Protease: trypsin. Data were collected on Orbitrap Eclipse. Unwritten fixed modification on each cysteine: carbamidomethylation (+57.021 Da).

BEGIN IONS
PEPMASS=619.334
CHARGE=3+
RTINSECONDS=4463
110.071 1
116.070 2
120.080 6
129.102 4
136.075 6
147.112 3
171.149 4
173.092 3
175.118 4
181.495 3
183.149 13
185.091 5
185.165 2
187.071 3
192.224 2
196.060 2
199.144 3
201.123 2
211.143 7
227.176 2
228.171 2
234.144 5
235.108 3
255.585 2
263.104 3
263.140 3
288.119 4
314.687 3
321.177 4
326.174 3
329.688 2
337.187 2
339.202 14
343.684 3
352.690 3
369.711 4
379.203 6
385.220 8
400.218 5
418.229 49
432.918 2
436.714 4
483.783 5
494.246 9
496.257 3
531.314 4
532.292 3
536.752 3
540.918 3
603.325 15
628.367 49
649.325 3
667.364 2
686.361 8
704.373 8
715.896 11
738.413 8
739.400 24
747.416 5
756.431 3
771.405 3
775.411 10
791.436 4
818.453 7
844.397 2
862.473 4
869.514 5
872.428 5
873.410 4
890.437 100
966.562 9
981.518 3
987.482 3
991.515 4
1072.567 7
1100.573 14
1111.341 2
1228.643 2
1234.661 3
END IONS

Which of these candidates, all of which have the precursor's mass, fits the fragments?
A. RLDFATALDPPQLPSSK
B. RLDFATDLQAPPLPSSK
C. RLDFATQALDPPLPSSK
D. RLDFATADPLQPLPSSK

D

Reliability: high
Assigned peaks: 120.080: imm F | 129.102: y1-H2O | 147.112: y1 | 173.092: internal AT | 183.149: internal PL-CO | 185.091: internal PS | 187.071: internal AD | 211.143: internal PL | 234.144: y2 | 235.108: internal DF-CO | 263.104: internal DF | 288.119: internal TAD | 314.687: y6++ | 321.177: y3 | 339.202: internal PLQ | 343.684: b6-H2O++ | 352.690: b6++ | 369.711: y7-H2O++ | 379.203: b7-H2O++ | 385.220: b3 | 400.218: y4-H2O | 418.229: y4 | 436.714: b8-H2O++ | 483.783: y9++ | 494.246: b9++ | 531.314: y5 | 532.292: b4 | 603.325: b5 | 628.367: y6 | 686.361: b6-H2O | 704.373: b6 | 738.413: y7-H2O | 739.400: y7-NH3 | 747.416: a7 | 756.431: y7 | 775.411: b7 | 869.514: y8 | 872.428: b8-H2O | 873.410: b8-NH3 | 890.437: b8 | 966.562: y9 | 987.482: b9 | 1100.573: b10 | 1228.643: b11